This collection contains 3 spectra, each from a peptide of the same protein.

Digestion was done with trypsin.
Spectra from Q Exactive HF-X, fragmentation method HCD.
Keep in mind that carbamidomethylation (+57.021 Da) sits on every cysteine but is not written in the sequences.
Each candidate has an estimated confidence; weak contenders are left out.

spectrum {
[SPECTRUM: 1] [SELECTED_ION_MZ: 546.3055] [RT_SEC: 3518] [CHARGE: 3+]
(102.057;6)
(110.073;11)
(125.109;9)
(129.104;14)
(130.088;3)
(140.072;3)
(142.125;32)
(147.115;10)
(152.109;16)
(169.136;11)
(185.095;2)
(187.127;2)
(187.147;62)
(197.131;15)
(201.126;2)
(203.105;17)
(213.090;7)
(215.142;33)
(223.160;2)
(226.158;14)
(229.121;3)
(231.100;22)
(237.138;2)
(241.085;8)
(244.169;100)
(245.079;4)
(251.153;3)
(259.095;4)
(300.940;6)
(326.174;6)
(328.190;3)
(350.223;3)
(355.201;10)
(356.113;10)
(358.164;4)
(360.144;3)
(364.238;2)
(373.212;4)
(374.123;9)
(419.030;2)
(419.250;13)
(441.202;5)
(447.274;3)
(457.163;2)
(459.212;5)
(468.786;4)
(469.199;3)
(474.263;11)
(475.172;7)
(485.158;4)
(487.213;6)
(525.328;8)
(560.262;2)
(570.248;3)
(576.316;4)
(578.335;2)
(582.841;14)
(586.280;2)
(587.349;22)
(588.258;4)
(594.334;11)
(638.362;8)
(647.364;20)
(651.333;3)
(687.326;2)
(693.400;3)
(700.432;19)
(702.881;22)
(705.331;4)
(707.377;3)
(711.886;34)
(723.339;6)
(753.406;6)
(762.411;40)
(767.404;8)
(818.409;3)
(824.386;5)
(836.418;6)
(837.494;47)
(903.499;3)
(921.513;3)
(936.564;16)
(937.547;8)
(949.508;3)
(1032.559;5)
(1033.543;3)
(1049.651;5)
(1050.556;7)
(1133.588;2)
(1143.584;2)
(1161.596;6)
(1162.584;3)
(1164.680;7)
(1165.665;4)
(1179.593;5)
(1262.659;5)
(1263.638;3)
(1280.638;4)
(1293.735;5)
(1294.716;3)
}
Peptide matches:
1) LTEEDLVHILTEPK, probability 99%
Explained peaks: 147.115 y1; 244.169 y2; 373.212 y3; 474.263 y4; 587.349 y5; 700.432 y6; 837.494 y7; 419.250 y7 2+; 936.564 y8; 468.786 y8 2+; 1049.651 y9; 525.328 y9 2+; 1164.680 y10; 582.841 y10 2+; 647.364 y11 2+; 711.886 y12 2+; 762.411 y13 2+; 215.142 b2; 588.258 b5; 1050.556 b9; 129.104 y1-H2O; 130.088 y1-NH3; 226.158 y2-H2O; 355.201 y3-H2O; 229.121 y4-NH3 2+; 638.362 y11-H2O 2+; 702.881 y12-H2O 2+; 753.406 y13-H2O 2+; 197.131 b2-H2O; 326.174 b3-H2O; 570.248 b5-H2O; 1032.559 b9-H2O; 187.147 a2; 560.262 a5; 203.105 TE-CO internal; 213.090 TE-H2O internal; 223.160 HI-CO internal; 231.100 TE internal; 237.138 VH internal; 241.085 EE-H2O internal; 245.079 ED internal; 251.153 HI internal; 259.095 EE internal; 328.190 DLV internal; 350.223 LVH internal; 356.113 EED-H2O internal; 358.164 EDL internal; 360.144 TEE internal; 364.238 HIL internal; 374.123 EED internal; 475.172 TEED internal; 487.213 EEDL internal; 102.057 E immonium; 110.073 H immonium

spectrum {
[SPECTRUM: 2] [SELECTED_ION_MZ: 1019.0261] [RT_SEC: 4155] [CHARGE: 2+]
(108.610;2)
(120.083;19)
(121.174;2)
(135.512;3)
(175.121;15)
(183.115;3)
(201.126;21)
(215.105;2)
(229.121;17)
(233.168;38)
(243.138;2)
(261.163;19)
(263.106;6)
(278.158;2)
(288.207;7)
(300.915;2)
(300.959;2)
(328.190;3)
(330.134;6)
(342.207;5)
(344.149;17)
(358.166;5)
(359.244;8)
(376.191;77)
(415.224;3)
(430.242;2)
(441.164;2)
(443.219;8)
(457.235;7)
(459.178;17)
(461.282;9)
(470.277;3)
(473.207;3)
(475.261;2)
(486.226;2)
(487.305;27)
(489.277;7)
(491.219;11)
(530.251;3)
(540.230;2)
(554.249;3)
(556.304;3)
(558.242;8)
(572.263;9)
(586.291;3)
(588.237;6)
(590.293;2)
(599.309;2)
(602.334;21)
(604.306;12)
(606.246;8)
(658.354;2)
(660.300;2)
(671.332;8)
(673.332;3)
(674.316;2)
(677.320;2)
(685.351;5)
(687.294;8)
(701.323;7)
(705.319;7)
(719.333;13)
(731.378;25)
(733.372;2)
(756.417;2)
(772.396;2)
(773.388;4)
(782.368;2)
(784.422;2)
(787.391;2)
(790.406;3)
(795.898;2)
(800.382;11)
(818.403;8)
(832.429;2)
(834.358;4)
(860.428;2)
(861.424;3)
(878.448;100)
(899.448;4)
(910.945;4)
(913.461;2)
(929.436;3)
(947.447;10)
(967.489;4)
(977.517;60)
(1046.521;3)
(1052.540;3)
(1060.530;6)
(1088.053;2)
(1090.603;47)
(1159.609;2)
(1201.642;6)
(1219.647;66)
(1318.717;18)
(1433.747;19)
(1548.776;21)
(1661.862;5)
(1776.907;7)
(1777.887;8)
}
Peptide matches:
1) LFDLDDVELVFEDQALR, probability 99%
Explained peaks: 175.121 y1; 288.207 y2; 359.244 y3; 487.305 y4; 602.334 y5; 731.378 y6; 878.448 y7; 977.517 y8; 1090.603 y9; 1219.647 y10; 1318.717 y11; 1433.747 y12; 1548.776 y13; 1661.862 y14; 261.163 b2; 376.191 b3; 489.277 b4; 604.306 b5; 719.333 b6; 818.403 b7; 947.447 b8; 1060.530 b9; 1159.609 b10; 470.277 y4-NH3; 861.424 y7-NH3; 1201.642 y10-H2O; 586.291 b5-H2O; 701.323 b6-H2O; 929.436 b8-H2O; 233.168 a2; 461.282 a4; 790.406 a7; 201.126 DL-CO internal; 215.105 DV internal; 229.121 DL internal; 243.138 EL internal; 263.106 FD internal; 330.134 DDV internal; 342.207 VEL internal; 344.149 DLD internal; 443.219 LDDV internal; 457.235 DVEL internal; 459.178 DLDD internal; 491.219 FDLD internal; 120.083 F immonium

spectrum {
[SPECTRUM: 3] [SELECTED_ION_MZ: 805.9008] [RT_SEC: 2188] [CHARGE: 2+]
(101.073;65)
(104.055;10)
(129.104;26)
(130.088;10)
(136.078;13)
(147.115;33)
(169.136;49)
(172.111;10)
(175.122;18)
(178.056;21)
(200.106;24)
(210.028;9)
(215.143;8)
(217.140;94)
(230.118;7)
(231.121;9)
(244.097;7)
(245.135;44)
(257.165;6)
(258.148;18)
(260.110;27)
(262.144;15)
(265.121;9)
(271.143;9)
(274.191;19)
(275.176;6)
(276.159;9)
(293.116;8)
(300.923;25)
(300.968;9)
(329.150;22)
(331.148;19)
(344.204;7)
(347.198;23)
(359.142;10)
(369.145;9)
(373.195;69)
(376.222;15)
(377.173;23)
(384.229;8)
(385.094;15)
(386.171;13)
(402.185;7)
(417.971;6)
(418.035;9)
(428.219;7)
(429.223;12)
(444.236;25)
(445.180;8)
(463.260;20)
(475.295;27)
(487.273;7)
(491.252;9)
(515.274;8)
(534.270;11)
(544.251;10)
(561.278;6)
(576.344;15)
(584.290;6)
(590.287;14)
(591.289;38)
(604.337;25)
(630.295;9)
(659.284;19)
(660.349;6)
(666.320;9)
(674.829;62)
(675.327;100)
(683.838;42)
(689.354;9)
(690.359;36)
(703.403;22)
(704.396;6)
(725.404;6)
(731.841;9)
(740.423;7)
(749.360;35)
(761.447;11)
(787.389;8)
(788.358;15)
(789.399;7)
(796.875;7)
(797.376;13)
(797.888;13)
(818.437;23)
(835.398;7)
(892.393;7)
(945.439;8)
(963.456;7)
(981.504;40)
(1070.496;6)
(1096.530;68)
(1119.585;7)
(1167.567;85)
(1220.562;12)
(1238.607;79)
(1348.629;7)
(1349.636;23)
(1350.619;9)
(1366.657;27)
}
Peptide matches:
1) LMQAADYDVEKAEK, probability 99%
Explained peaks: 147.115 y1; 276.159 y2; 347.198 y3; 475.295 y4; 604.337 y5; 703.403 y6; 818.437 y7; 981.504 y8; 491.252 y8 2+; 1096.530 y9; 1167.567 y10; 584.290 y10 2+; 1238.607 y11; 1366.657 y12; 683.838 y12 2+; 749.360 y13 2+; 245.135 b2; 373.195 b3; 444.236 b4; 515.274 b5; 630.295 b6; 129.104 y1-H2O; 130.088 y1-NH3; 258.148 y2-H2O; 1349.636 y12-NH3; 674.829 y12-H2O 2+; 675.327 y12-NH3 2+; 217.140 a2; 487.273 a5; 172.111 QA-CO internal; 200.106 QA internal; 260.110 MQ internal; 271.143 QAA internal; 331.148 MQA internal; 386.171 QAAD internal; 402.185 MQAA internal; 101.073 Q immonium; 104.055 M immonium; 136.078 Y immonium

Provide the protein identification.
ATP-dependent Clp protease ATP-binding subunit ClpX (clpX, A0AAW9K002, Carnobacterium maltaromaticum).

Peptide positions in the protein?
LMQAADYDVEKAEK (163-176), LTEEDLVHILTEPK (311-324), LFDLDDVELVFEDQALR (334-350).

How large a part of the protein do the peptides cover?
Together they cover 45 out of 414 residues (11%).